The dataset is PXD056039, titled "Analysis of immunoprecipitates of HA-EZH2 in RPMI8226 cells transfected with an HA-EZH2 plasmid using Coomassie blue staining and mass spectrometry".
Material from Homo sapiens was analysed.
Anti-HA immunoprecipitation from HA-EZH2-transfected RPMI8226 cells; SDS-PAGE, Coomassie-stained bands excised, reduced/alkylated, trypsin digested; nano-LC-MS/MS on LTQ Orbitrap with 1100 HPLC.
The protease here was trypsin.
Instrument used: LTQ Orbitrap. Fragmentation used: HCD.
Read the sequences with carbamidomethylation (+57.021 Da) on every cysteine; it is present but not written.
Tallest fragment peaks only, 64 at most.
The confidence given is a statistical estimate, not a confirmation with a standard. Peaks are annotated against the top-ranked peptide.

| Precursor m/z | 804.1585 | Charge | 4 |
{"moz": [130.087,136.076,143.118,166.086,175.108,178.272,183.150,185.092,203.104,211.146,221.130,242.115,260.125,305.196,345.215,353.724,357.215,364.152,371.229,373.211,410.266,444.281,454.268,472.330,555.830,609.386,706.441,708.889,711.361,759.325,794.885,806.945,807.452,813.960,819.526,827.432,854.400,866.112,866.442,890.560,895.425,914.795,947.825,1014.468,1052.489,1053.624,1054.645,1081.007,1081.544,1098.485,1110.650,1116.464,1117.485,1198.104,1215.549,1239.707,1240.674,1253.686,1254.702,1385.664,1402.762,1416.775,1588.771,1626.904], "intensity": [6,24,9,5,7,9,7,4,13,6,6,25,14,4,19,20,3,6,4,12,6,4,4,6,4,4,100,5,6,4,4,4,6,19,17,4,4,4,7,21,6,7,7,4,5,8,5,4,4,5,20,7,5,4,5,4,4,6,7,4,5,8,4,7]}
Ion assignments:
y4	472.330
y5	609.386
y5++	305.196
y6	706.441
y6++	353.724
y7	819.526
y7++	410.266
y8	890.560
y9	1053.624
y10	1110.650
y10++	555.830
y12	1416.775
y12++	708.889
y14	1626.904
y14++	813.960
y23++	1240.674
y23+++	827.432
y25+++	914.795
y26+++	947.825
b2	203.104
b3	260.125
b4	373.211
b21++	1081.007
y6-NH3++	345.215
b2-H2O	185.092
b3-H2O	242.115
b5-H2O	454.268
a2	175.108
internal PI-CO	183.150
internal PI	211.146
internal YE(me)G	364.152
internal TGIV	371.229
Y immonium	136.076
Sequence: TTGIVM(ox)DSGDGVTHTVPIYE(me)GYALPHAILR - good
Elemental formula: C143H225N37O45S | Calculated monoisotopic mass: 3212.6176 Da | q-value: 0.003 | Measured neutral mass: 3212.605 Da | Order taken from the database: M6-D7, S8-V16, P17-I18, Y19-E20, A27-R30